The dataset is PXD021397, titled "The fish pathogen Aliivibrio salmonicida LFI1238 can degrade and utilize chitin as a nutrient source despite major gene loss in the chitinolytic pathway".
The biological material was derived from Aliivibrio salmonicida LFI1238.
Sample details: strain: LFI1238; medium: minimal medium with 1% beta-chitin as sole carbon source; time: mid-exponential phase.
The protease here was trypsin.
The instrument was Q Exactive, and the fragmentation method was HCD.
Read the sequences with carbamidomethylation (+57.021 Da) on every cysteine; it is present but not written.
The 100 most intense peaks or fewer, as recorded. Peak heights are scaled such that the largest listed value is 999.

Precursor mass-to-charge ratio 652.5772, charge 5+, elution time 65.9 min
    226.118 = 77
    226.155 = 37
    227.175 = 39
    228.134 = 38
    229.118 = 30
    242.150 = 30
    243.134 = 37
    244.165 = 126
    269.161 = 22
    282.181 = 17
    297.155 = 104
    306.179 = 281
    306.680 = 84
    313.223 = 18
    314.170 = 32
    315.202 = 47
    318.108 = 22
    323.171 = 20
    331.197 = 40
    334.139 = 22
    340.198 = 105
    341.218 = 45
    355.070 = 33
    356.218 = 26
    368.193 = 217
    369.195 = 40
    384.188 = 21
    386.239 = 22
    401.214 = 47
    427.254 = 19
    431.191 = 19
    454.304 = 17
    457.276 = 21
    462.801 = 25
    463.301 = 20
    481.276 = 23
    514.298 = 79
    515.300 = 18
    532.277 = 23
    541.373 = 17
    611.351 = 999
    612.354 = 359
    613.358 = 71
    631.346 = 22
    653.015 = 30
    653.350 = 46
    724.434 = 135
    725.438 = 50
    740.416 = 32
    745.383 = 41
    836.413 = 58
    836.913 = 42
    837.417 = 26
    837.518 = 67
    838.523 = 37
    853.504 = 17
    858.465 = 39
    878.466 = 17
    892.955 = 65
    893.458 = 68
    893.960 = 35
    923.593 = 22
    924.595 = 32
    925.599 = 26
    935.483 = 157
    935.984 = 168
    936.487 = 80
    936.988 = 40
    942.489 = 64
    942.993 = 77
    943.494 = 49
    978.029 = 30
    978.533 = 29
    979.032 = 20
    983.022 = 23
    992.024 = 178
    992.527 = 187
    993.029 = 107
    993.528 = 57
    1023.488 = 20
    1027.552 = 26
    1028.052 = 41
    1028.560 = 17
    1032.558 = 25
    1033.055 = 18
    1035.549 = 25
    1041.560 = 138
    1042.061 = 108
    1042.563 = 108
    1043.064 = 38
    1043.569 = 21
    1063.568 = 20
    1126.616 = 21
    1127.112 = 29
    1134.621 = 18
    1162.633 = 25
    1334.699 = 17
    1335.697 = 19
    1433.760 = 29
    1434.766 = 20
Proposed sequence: VVYSTVDAIEKHVLEADLVIGAVLIPGAAAPK
Confidence in the match: 90%
Mods: none
Chemical formula: C150H248N36O44
Calculated mass: 3257.8275 Da
Backbone bonds with an ion: 12 of 31
Source protein: Alanine dehydrogenase (aladh, B6ENN0)
Position in protein: 217-248
Species: Aliivibrio salmonicida
Neutral mass: 3257.850 Da
Order not fixed by the main ion series: V1-D17, I20-G21, A22-V23, P31-K32
Ion assignments: 244.165 -> y2 +PK; 315.202 -> y3 +A; 386.239 -> y4 +A; 457.276 -> y5 +A; 514.298 -> y6 +G; 611.351 -> y7 +P; 306.179 -> y7++; 724.434 -> y8 +I; 837.518 -> y9 +L; 935.483 -> b17++; 992.024 -> b18++ +L; 1041.560 -> b19++ +V; 1126.616 -> b21++ +IG; 226.155 -> y2-H2O; 532.277 -> b5-H2O; 631.346 -> b6-H2O; 983.022 -> b18-H2O++; 1032.558 -> b19-H2O++; 226.118 -> internal PGA; 227.175 -> internal LI; 228.134 -> internal GAV; 229.118 -> internal DL; 242.150 -> internal IGA; 243.134 -> internal IE; 297.155 -> internal PGAA; 314.170 -> internal AIE; 341.218 -> internal VIGA; 368.193 -> internal PGAAA; 306.680 -> y7++ isotope; 369.195 -> internal PGAAA isotope; 515.300 -> y6 isotope; 612.354 -> y7 isotope; 613.358 -> y7 2nd isotope; 725.438 -> y8 isotope; 838.523 -> y9 isotope; 935.984 -> b17++ isotope; 936.487 -> b17++ 2nd isotope; 936.988 -> b17++ 3rd isotope; 992.527 -> b18++ isotope; 993.029 -> b18++ 2nd isotope; 993.528 -> b18++ 3rd isotope; 1033.055 -> b19-H2O++ isotope; 1042.061 -> b19++ isotope; 1042.563 -> b19++ 2nd isotope; 1043.064 -> b19++ 3rd isotope; 1127.112 -> b21++ isotope